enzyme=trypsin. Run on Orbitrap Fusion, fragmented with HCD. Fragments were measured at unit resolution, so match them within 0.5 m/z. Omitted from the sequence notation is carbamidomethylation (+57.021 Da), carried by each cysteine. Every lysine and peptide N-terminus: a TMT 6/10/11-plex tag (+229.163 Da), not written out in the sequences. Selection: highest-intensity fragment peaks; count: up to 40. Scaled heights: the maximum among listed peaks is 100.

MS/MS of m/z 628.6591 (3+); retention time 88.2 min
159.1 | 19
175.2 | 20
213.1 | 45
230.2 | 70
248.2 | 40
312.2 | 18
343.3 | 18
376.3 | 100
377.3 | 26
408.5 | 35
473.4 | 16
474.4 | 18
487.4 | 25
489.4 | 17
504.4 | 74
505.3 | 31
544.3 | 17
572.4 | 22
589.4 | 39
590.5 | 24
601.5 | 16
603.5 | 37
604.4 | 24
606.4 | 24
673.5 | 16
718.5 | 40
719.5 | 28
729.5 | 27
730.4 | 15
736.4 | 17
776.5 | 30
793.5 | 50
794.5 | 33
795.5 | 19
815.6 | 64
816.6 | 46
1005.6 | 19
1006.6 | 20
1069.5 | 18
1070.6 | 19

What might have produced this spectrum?
MIDM(+15.99)GFEPDVQK - 0.95

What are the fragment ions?
376.3 y1, 377.3 y1 13C, 408.5 y5 2+, 474.4 b2, 487.4 y2-NH3, 504.4 y2, 505.3 y2 13C, 572.4 b3-NH3, 589.4 b3, 603.5 y3, 718.5 y4, 736.4 b4, 793.5 b5, 815.6 y5, 1069.5 b7

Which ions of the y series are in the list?
y1, y2, y3, y4 and y5.

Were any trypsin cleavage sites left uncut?
Zero missed sites.

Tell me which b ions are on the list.
b2, b3, b4, b5 and b7.